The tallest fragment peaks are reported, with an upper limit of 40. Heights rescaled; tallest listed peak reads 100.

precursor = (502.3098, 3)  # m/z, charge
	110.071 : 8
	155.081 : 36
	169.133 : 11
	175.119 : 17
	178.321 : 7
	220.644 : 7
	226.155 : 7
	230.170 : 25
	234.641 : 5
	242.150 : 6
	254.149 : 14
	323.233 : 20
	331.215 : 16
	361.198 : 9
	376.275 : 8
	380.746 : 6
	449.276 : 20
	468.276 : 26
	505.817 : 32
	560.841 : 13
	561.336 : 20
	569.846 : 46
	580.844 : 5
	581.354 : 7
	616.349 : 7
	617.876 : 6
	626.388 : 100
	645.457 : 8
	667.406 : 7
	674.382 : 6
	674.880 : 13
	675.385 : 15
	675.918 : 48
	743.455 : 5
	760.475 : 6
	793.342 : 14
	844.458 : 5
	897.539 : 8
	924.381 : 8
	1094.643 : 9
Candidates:
#1 GPVLQLHDLK(tmt)R 0.99
Modifications: a TMT 6/10/11-plex tag on K10
Calculated mass: 1503.9088 Da
Mass error: -0.8 ppm
From protein: Cell surface glycoprotein MUC18 (MCAM, P43121)
Location: 389-399
Annotated peaks:
	110.071 : 8 <H immonium>
	155.081 : 36 <b2>
	169.133 : 11 <unknown>
	175.119 : 17 <y1>
	178.321 : 7 <unknown>
	220.644 : 7 <unknown>
	226.155 : 7 <a3>
	230.170 : 25 <tag ion>
	234.641 : 5 <unknown>
	242.150 : 6 <int LQ>
	254.149 : 14 <b3>
	323.233 : 20 <y3 2+>
	331.215 : 16 <unknown>
	361.198 : 9 <unknown>
	376.275 : 8 <unknown>
	380.746 : 6 <y4 2+>
	449.276 : 20 <y5 2+>
	468.276 : 26 <unknown>
	505.817 : 32 <y6 2+>
	560.841 : 13 <y7-H2O 2+>
	561.336 : 20 <y7-NH3 2+>
	569.846 : 46 <y7 2+>
	580.844 : 5 <unknown>
	581.354 : 7 <unknown>
	616.349 : 7 <unknown>
	617.876 : 6 <y8-NH3 2+>
	626.388 : 100 <y8 2+>
	645.457 : 8 <y3>
	667.406 : 7 <y9-NH3 2+>
	674.382 : 6 <unknown>
	674.880 : 13 <unknown>
	675.385 : 15 <unknown>
	675.918 : 48 <y9 2+>
	743.455 : 5 <y4-NH3>
	760.475 : 6 <unknown>
	793.342 : 14 <unknown>
	844.458 : 5 <unknown>
	897.539 : 8 <y5>
	924.381 : 8 <unknown>
	1094.643 : 9 <unknown>

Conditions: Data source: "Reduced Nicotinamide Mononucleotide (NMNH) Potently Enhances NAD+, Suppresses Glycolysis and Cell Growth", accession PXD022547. In terms of species, the sample is from Homo sapiens. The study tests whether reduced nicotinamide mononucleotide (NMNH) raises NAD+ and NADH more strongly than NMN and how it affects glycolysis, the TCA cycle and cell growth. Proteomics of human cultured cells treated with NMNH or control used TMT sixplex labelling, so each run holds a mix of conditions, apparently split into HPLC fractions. The sample: material: cultured cells. Proteins were digested with trypsin. Fragmentation was carried out by HCD, with Orbitrap Fusion Lumos as the instrument.